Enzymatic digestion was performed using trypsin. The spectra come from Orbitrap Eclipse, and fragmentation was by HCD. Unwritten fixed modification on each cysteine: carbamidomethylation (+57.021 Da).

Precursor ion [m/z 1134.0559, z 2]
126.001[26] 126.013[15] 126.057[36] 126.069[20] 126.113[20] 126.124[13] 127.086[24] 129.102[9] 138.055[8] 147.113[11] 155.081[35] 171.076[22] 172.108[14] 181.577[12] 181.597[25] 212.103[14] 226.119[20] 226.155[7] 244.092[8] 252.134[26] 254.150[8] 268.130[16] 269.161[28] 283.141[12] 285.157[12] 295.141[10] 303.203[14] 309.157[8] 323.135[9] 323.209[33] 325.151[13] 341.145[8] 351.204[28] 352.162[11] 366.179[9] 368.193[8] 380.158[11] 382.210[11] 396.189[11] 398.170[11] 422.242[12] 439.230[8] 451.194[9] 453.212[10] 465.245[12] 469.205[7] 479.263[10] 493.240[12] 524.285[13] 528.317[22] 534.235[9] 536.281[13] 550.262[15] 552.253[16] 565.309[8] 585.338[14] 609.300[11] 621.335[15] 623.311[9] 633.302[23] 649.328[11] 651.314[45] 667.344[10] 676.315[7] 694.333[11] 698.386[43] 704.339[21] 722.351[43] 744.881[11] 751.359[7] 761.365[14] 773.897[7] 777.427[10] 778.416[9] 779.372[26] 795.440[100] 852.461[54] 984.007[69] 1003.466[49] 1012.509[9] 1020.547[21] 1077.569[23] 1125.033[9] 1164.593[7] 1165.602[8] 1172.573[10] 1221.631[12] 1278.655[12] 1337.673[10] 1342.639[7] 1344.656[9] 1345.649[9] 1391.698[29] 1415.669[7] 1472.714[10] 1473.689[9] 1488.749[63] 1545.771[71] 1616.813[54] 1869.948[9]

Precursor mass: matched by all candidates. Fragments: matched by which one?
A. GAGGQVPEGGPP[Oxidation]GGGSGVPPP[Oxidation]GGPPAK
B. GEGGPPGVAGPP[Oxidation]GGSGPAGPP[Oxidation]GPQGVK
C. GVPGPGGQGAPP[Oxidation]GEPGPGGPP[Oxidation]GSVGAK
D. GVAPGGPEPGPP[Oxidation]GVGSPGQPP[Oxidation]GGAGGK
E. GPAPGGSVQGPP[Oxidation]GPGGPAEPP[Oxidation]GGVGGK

Option B, GEGGPPGVAGPP[Oxidation]GGSGPAGPP[Oxidation]GPQGVK. Series b and y, matched ions: 1 for A, 26 for B, 3 for C, 4 for D and 6 for E.

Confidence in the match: fairly confident, 90%
Peak identities: y1 = 147.11, y3 = 303.20, y5 = 528.32, y6 = 585.34, y7 = 698.39, y8 = 795.44, y9 = 852.46, y11 = 1020.55, y12 = 1077.57, y13 = 1164.59, y14 = 1221.63, y15 = 1278.66, y16 = 1391.70, y17 = 1488.75, y17²⁺ = 744.88, y18 = 1545.77, y19 = 1616.81, y22 = 1869.95, y23²⁺ = 984.01, y24²⁺ = 1012.51, b3 = 244.09, b5 = 398.17, b8 = 651.31, b9 = 722.35, b10 = 779.37, b18 = 1415.67, y1-H2O = 129.10, y8-NH3 = 778.42, b5-H2O = 380.16, b7-H2O = 534.24, b8-H2O = 633.30, b9-H2O = 704.34, b10-H2O = 761.37, internal-GP-CO = 127.09, internal-GP = 155.08, internal-P[Oxidation]G = 171.08, internal-GGP = 212.10, internal-PQ = 226.12, internal-GPP = 252.13, internal-PGV = 254.15, internal-GPP[Oxidation] = 268.13, internal-GPQ = 283.14, internal-QGV = 285.16, internal-GGPP = 309.16, internal-GPP[Oxidation]G = 325.15, internal-EGGP = 341.15, internal-PPGV = 351.20, internal-PQGV = 382.21, internal-P[Oxidation]GPQ = 396.19, internal-PPGVA = 422.24, internal-P[Oxidation]GPQG = 453.21, internal-PP[Oxidation]GGSG = 469.21, internal-PPGVAG = 479.26, internal-PP[Oxidation]GPQ = 493.24, internal-PP[Oxidation]GPQG = 550.26, y13+i = 1165.60